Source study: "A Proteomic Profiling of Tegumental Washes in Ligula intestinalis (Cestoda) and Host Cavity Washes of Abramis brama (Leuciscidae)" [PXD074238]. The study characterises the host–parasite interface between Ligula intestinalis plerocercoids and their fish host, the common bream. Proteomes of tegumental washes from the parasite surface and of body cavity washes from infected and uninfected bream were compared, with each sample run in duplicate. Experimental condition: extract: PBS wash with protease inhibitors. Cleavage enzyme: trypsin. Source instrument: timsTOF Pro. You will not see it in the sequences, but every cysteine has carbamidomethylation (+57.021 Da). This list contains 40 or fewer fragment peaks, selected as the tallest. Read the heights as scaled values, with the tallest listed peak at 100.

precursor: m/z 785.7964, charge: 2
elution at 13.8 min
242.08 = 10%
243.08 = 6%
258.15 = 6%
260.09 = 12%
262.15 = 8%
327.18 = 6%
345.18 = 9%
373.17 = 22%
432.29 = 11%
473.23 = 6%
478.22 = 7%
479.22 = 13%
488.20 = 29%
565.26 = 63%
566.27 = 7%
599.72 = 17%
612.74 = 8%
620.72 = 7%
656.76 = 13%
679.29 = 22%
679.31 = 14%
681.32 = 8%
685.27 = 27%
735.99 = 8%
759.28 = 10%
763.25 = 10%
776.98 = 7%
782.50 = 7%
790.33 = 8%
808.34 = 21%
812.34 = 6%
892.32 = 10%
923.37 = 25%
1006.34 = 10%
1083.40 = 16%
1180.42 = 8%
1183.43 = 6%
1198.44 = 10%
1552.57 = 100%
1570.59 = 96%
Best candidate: DSGLDCDENSSESR
Conf.: very strong
Monoisotopic mass: 1569.5849 Da
Cleavages seen: 10 of 13
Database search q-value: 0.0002
Measured neutral mass: 1569.578 Da
Order taken from the database: D1-G3, S13-R14
Annotation: parent at 1570.59; y5 at 565.26; b5 at 488.20; y8 at 923.37; b4 at 373.17; y6 at 679.29; y7 at 808.34; y10++ at 599.72; y9 at 1083.40; b3 at 260.09; b9 at 1006.34; y10 at 1198.44; b7 at 763.25; a4 at 345.18; b11 at 1180.42; y7-H2O at 790.33; y2 at 262.15; y4 at 478.22